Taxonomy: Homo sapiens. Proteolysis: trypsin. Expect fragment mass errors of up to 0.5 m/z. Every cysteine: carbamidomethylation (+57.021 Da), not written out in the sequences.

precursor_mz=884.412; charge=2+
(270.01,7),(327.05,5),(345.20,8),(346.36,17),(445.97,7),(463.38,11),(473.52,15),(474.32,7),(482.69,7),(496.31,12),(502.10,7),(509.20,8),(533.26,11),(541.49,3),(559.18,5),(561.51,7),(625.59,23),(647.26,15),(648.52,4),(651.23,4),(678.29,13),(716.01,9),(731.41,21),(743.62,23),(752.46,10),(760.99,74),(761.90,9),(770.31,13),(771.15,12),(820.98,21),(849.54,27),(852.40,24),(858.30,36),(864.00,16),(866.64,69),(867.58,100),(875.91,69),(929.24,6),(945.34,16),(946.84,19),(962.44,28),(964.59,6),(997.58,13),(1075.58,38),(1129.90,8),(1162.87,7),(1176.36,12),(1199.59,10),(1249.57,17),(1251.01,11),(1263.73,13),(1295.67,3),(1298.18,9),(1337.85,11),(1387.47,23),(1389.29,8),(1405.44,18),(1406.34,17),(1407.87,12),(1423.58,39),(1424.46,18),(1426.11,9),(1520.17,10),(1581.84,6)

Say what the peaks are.
  345.20 y3
  647.26 y6
  962.44 y9
  1075.58 y10
  1249.57 y12
  625.59 y12 2+
  945.34 y9-NH3
  327.05 b3-H2O
  502.10 b5-NH3
  760.99 y15 2+ or b15 2+
  1423.58 y14 or b14
  875.91 parent-H2O 2+

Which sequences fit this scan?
{"CSPSSSSINNSSSKPTK": "almost certain"}